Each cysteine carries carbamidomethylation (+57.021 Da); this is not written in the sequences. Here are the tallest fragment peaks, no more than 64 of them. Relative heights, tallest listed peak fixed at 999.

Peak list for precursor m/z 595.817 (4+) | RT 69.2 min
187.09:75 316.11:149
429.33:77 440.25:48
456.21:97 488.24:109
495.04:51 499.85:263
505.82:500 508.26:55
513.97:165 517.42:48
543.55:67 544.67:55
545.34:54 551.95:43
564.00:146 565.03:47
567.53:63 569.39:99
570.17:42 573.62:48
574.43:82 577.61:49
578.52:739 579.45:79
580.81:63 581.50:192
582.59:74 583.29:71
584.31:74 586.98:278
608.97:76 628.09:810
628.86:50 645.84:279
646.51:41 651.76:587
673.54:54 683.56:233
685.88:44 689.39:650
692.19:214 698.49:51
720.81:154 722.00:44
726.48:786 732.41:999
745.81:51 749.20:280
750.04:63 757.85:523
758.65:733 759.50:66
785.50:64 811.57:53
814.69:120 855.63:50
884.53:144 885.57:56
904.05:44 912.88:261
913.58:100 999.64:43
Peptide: DAEIKPMVNQVEFHPRLTQK (99%)
Calculated monoisotopic mass: 2379.2369 Da
Matched intensity: 48%
Cleavages seen: 10 of 19
Measured neutral mass: 2379.239 Da
Residues the ladder does not order: D1-A2, P6-M7, F13-K20
Annotated peaks: y18 3+ 732.41 | y10 2+ 628.09 | y9 2+ 578.52 | y17 3+ 689.39 | y16 3+ 651.76 | y12 2+ 749.20 | b9 2+ or y12 3+ 499.85 | y15 2+ 912.88 | y11 2+ 692.19 | y8 2+ 513.97 | b3 316.11 | b10 2+ 564.00 | b8 884.53 | b4 429.33 | b2 187.09 | b7 785.50 | b8 isotope 885.57

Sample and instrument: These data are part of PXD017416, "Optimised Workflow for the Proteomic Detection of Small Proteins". Organism: Bacillus subtilis subsp. subtilis str. 168. Cells sonicated; optional small-protein enrichment on 8.5 nm pore styrene-divinylbenzene resin; TCEP/iodoacetamide; digestion with trypsin, Lys-C or Arg-C (RapiGest in main experiment); C18 tips; nanoLC C18 20 cm; top20 CID on Orbitrap Elite or top10 HCD on Q Exactive. Experimental condition: strain: 168 trp+; material: cells; extract: Lys-C digest; method: LTQ Orbitrap Elite, CID. The protease here was trypsin. How were the ions fragmented? By CID. Fragment tolerance: 0.5 m/z.